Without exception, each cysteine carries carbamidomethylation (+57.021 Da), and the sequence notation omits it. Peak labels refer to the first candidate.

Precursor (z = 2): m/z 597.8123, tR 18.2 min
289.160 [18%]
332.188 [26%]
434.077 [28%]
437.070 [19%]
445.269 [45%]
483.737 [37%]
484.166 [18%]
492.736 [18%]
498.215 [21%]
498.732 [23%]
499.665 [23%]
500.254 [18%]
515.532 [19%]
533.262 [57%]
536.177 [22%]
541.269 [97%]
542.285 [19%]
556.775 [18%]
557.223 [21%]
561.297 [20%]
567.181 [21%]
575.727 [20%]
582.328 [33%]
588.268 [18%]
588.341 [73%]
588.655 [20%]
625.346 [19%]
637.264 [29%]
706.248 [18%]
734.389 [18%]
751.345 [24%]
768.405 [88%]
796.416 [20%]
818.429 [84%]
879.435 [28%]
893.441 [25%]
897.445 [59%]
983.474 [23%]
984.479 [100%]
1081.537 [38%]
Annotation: y3 332.188; y4 445.269; y5 582.328; y6 768.405; y7 897.445; y8 984.479; y8^2 492.736; y9 1081.537; y9^2 541.269; y7-H2O 879.435; y8-H2O^2 483.737; int PSEWH 637.264
Peptide call: LPSEWHIANK [99%]
Modified residues: none
Formula: C55H83N15O15
Explained intensity: 45%
Cleavages seen: 7 of 9
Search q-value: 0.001
Observed mass: 1193.610 Da

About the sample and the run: Conditions of this sample: organism: Macaca fascicularis; material: sperm. For digestion, trypsin was used. The instrument in this experiment was timsTOF Pro.